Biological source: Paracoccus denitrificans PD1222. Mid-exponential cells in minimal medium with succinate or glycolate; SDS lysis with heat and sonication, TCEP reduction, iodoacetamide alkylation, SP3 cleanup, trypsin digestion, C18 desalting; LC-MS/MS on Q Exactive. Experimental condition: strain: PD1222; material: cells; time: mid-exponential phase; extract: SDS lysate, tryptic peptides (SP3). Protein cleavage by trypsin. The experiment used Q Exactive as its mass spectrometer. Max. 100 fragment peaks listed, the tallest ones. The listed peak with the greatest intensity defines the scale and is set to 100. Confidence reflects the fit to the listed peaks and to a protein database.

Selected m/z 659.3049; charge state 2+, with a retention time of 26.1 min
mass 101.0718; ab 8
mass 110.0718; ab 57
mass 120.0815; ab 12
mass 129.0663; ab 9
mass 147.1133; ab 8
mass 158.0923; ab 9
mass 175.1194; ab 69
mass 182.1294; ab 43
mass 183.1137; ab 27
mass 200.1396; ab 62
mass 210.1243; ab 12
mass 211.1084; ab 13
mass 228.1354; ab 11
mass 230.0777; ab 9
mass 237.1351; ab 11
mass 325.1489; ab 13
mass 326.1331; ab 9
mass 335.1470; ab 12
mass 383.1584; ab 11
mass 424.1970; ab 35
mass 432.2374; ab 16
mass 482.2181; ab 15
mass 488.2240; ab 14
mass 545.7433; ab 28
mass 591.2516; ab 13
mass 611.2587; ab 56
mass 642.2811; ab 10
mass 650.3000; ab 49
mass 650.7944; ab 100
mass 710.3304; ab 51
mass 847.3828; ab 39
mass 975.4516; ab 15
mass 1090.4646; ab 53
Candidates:
#1 QVDGAHVEFC(cam)R (0.99)
PTMs: carbamidomethylation on C10; Molecular formula: C55H84N18O18S; Calculated mass: 1316.5932 Da; Precursor mass error: +1.6 ppm; Matched intensity: 88%; Backbone bonds with an ion: 8 of 10; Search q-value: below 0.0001; Taxon: Paracoccus denitrificans; Observed mass: 1316.595 Da
Peak annotations: 175.1194 is y1+ | 335.1470 is y2+ | 482.2181 is y3+ | 611.2587 is y4+ | 710.3304 is y5+ | 847.3828 is y6+ | 424.1970 is y6++ | 975.4516 is y8+ | 488.2240 is y8++ | 1090.4646 is y9+ | 545.7433 is y9++ | 228.1354 is b2+ | 158.0923 is y1-NH3+ | 210.1243 is b2-H2O+ | 211.1084 is b2-NH3+ | 325.1489 is b3-H2O+ | 326.1331 is b3-NH3+ | 383.1584 is b4-NH3+ | 591.2516 is b6-NH3+ | 101.0718 is a1+ | 200.1396 is a2+ | 650.3000 is p-H2O++ | 650.7944 is p-NH3++ | 129.0663 is int GA | 237.1351 is int HV | 110.0718 is immonium H | 120.0815 is immonium F